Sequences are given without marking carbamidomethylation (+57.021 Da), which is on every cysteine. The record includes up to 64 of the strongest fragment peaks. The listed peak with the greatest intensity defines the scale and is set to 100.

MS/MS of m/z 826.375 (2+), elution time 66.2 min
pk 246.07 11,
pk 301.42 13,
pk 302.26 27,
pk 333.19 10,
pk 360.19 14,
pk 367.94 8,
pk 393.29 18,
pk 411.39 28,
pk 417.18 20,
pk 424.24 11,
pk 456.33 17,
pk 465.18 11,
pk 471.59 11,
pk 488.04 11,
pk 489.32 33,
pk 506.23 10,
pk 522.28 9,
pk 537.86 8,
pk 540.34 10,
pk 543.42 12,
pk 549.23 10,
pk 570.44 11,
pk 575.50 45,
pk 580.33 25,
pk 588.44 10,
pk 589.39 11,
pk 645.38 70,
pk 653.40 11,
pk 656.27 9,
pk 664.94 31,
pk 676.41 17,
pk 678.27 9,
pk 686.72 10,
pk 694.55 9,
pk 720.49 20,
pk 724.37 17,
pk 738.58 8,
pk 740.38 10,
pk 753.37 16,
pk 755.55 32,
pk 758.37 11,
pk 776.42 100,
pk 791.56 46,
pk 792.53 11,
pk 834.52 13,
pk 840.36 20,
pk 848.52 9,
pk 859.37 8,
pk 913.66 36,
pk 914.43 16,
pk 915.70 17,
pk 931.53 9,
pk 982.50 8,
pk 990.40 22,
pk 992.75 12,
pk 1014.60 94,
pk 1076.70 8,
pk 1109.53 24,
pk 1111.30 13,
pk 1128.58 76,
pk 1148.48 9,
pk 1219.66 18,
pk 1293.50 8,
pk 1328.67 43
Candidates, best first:
#1 YCSINTHMGVEQGR (near certain)
Mods: only the fixed ones
Chemical formula: C67H106N22O23S2
Calculated monoisotopic mass: 1650.7243 Da
Matched intensity: 43%
Bond coverage: 9 of 13
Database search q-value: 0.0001
Residues whose order the peaks leave open: Y1-C2, S3-I4, Q12-R14
Peak annotations:
| m/z | ion |
|---|---|
| 360.19 | y3 |
| 489.32 | y4 |
| 588.44 | y5 |
| 645.38 | y6 |
| 776.42 | y7 |
| 913.66 | y8 |
| 1014.60 | y9 |
| 1128.58 | y10 |
| 1328.67 | y12 |
| 664.94 | y12++ |
| 758.37 | y7-H2O |
| 506.23 | b4-H2O |
| 859.37 | b7-NH3 |
| 990.40 | b8-NH3 |

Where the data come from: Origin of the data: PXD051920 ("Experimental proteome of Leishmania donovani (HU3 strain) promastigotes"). The sample was obtained from Leishmania donovani. Protease used: trypsin. Mass spectrometer used: LTQ Orbitrap Velos. Low-resolution MS/MS; allow 0.5 m/z on fragment masses.